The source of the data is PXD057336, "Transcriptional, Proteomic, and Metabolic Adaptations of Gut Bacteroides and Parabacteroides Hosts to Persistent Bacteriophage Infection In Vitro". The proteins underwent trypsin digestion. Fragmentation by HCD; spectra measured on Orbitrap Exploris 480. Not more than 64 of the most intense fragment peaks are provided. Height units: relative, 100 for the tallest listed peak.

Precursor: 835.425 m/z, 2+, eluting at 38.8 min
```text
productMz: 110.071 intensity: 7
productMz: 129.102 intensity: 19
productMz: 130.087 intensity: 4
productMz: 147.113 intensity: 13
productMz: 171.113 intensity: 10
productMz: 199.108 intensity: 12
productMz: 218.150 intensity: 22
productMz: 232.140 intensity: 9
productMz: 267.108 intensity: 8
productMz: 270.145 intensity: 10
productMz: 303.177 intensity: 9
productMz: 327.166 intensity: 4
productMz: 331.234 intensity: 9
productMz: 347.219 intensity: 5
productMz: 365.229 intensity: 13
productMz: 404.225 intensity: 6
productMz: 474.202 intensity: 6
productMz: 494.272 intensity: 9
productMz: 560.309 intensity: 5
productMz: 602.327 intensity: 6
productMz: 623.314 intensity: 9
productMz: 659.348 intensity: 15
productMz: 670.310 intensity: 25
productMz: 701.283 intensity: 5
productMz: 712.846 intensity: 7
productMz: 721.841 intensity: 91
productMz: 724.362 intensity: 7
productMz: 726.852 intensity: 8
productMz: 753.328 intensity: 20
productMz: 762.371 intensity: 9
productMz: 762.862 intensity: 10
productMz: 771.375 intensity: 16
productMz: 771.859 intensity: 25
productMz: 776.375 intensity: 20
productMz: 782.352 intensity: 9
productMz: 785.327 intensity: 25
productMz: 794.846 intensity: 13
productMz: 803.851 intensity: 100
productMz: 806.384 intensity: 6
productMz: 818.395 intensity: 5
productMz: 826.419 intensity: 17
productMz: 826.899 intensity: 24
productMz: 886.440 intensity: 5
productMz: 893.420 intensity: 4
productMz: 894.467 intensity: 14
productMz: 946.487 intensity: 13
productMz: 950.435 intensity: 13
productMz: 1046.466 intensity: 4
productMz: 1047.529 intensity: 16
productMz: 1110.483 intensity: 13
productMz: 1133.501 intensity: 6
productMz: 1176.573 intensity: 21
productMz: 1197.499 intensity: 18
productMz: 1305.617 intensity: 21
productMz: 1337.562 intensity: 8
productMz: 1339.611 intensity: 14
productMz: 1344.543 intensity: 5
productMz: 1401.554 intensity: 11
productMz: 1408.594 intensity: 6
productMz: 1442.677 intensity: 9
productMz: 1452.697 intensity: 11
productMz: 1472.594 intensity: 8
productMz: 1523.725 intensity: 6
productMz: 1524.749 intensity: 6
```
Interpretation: KVHEETGISENDIAK
Conf.: 0.99
Modifications: none
Molecular formula: C70H116N20O27
What each peak is:
- imm H, 110.071
- y1-H2O, 129.102
- y1-NH3, 130.087
- y1, 147.113
- internal GI, 171.113
- y2, 218.150
- internal HE, 267.108
- y3, 331.234
- b3-H2O, 347.219
- b3, 365.229
- b4, 494.272
- y5, 560.309
- b5, 623.314
- b12²⁺, 670.310
- y13²⁺, 721.841
- b6, 724.362
- b13²⁺, 726.852
- b14²⁺, 762.371
- y14-NH3²⁺, 762.862
- y14²⁺, 771.375
- y7, 776.375
- parent-H2O²⁺, 826.419
- b8, 894.467
- y9, 946.487
- y10, 1047.529
- y11, 1176.573
- y12, 1305.617
- b12, 1339.611
- y13, 1442.677
- b13, 1452.697
- b14, 1523.725
Apparently also in the isolation window: TPAGM[Oxidation]SC[Carbamidomethyl]GSM[Oxidation]GPTTAGR [z=2] - b2 199.108, y2 232.140, b3 270.145, y3 303.177, b4 327.166, y4 404.225, b5 474.202, y6 602.327, y7 659.348, y8 806.384, y9 893.420, y10 950.435, y12 1197.499, y14 1401.554, y15 1472.594